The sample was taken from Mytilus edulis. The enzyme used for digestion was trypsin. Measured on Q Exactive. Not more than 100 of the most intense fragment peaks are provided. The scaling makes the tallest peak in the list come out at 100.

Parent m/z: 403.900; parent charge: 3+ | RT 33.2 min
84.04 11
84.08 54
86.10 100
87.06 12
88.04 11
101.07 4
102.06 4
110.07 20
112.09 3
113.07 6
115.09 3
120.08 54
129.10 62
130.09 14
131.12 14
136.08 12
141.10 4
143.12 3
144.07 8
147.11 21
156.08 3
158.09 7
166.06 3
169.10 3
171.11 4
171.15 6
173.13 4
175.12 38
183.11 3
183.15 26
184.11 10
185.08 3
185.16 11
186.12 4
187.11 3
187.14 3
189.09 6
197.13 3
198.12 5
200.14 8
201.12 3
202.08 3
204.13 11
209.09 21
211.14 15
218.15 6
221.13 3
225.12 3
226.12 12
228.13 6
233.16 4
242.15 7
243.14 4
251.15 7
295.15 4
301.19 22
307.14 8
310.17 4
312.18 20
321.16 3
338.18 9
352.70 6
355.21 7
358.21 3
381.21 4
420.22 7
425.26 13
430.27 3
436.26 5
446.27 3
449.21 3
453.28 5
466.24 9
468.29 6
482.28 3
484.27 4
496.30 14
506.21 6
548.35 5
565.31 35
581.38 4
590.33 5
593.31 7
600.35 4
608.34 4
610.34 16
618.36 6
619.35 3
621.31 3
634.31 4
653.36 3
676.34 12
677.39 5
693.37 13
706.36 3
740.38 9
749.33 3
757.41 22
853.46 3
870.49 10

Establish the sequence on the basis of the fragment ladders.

The precursor ion at m/z 403.900 carries charge 3+, so its neutral mass is 1208.678 Da.

y series read C-terminus first; origin at water plus a proton (19.018):
y1 175.12: +156.10 = R
y2 312.18: +137.06 = H
y3 425.26: +113.08 = L/I
y4 496.30: +71.04 = A
y5 610.34: +114.04 = N
y6 757.41: +147.07 = F
y7 870.49: +113.08 = L/I
The last y ion falls 339.20 short of MH+, which corresponds to residues left unassigned

From a start of one proton (1.007), the b ions read from the N-terminal end:
b2 243.14: +242.13 = a gap that may be E + L/I, or K + N (this step gives no order)
b4 453.28: +210.14 = a gap that may be L/I + P (this step gives no order)
b5 600.35: +147.07 = F

Across the two ladders, b 243.14 to the complement of y 870.49: 97.06 = P

Putting the steps together: {242.13}PLFNALHR. This is not a full sequence. Read L as L or I.

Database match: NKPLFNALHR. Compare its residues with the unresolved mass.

- NK: calculated 242.138, observed 242.13
The whole peptide comes to 1208.678 Da, against 1208.678 measured.

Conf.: secure, 99%
Fragment ions:
  84.08 immonium K-NH3
  86.10 immonium L/I
  87.06 a1
  110.07 immonium H
  112.09 immonium R-NH3
  113.07 b2-H2O++
  120.08 immonium F
  158.09 y1-NH3
  175.12 y1
  226.12 b2-NH3
  243.14 b2
  295.15 y2-NH3
  312.18 y2
  358.21 int(PLF)
  425.26 y3
  436.26 b4-NH3
  453.28 b4
  484.27 y8++
  496.30 y4
  593.31 y5-NH3
  600.35 b5
  610.34 y5
  740.38 y6-NH3
  757.41 y6
  853.46 y7-NH3
  870.49 y7